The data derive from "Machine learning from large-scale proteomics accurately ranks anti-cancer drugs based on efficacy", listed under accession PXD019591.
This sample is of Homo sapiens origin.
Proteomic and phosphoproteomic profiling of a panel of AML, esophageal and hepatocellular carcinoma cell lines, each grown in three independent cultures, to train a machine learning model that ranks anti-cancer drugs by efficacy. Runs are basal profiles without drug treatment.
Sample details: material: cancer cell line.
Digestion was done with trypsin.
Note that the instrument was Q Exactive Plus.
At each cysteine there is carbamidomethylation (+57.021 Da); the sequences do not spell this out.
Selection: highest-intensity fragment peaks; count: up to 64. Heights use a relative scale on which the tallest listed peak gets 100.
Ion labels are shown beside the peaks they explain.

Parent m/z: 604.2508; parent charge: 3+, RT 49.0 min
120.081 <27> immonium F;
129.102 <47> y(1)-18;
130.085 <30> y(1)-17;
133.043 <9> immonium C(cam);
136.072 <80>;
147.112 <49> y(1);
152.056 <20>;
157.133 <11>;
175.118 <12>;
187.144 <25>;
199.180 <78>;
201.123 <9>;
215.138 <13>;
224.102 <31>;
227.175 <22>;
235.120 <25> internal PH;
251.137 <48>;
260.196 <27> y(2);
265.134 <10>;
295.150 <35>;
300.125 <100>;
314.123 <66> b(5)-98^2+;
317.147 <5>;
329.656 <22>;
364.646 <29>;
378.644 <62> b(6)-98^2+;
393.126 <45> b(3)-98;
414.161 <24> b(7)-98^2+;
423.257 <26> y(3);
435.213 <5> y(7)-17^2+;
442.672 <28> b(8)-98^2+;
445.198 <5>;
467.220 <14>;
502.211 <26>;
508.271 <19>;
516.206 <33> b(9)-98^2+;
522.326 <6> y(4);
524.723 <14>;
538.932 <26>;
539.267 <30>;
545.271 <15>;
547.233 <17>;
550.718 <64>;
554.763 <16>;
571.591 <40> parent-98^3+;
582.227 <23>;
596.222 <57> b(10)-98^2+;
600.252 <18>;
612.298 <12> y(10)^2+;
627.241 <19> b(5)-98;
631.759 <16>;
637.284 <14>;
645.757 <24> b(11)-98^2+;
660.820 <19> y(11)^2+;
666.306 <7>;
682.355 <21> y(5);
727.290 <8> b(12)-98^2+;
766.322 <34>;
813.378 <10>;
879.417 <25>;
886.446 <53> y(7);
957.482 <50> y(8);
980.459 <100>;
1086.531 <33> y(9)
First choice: S[+79.9663]RS[+79.9663]PHEAGFCVYLK
Match confidence: 99%
Mods: phosphorylation on S1 and phosphorylation on S3
Calculated mass: 1809.7311 Da
Matched intensity: 45%
Species: Homo sapiens
Residues the ladder does not order: S1-S3, G8-F9